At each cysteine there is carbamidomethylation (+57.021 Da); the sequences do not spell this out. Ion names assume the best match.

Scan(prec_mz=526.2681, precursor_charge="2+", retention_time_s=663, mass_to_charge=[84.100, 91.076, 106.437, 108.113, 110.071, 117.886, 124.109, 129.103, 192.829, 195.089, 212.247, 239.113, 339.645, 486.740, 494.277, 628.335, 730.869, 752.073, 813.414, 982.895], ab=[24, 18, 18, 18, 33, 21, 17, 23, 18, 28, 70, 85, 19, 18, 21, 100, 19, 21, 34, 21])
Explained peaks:
- 628.335: y6
- 813.414: y8 +GQ
- 239.113: b2 +TH
- 195.089: int. HG
- 110.071: imm. H
Likeliest peptide: THGQPASPTR
How sure: uncertain
Alternative assignments: none

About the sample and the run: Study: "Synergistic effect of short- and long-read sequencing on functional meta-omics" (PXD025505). Sample conditions: organism: human gut metagenome; material: feces; clinical group: healthy; extract: protein fraction from sequential DNA/RNA/protein extraction, in-gel tryptic digest. Proteolysis was carried out with trypsin. MS instrument: Q Exactive HF.